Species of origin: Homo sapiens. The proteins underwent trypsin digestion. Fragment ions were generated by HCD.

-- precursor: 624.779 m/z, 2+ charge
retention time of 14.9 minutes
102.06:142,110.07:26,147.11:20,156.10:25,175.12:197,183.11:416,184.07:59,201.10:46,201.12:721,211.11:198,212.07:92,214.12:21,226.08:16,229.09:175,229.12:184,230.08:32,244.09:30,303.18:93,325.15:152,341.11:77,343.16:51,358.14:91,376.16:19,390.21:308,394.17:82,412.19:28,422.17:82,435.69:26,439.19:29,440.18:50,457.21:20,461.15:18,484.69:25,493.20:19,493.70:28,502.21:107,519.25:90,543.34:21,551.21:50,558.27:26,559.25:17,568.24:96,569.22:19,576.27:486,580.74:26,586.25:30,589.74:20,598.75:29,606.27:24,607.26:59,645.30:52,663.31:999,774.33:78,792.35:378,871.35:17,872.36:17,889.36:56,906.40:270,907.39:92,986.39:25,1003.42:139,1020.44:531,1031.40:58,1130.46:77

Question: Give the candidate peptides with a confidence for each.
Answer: EVNNESGESQR
ID confidence: 99%
Could also be: -

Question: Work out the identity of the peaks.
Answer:
102.06 → a1
175.12 → y1
201.10 → int(NN-CO)
201.12 → a2
211.11 → b2-H2O
214.12 → int(VN)
226.08 → int(NE-H2O)
229.09 → int(NN)
229.12 → b2
244.09 → int(NE)
303.18 → y2
325.15 → b3-H2O
343.16 → b3
358.14 → int(NNE)
390.21 → y3
439.19 → b4-H2O
440.18 → b4-NH3
457.21 → b4
502.21 → y9-NH3++
519.25 → y4
558.27 → y5-H2O
559.25 → y5-NH3
568.24 → b5-H2O
569.22 → b5-NH3
576.27 → y5
586.25 → b5
645.30 → y6-H2O
663.31 → y6
774.33 → y7-H2O
792.35 → y7
889.36 → y8-NH3
906.40 → y8
1003.42 → y9-NH3
1020.44 → y9

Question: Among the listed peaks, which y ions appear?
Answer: y1, y2, y3, y4, y5, y6, y7, y8 and y9.

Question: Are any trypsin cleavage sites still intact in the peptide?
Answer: Missed sites: 0.

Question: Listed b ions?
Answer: b2, b3, b4 and b5.

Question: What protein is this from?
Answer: Cell death regulator Aven (AVEN, Q9NQS1), residues 127 to 137.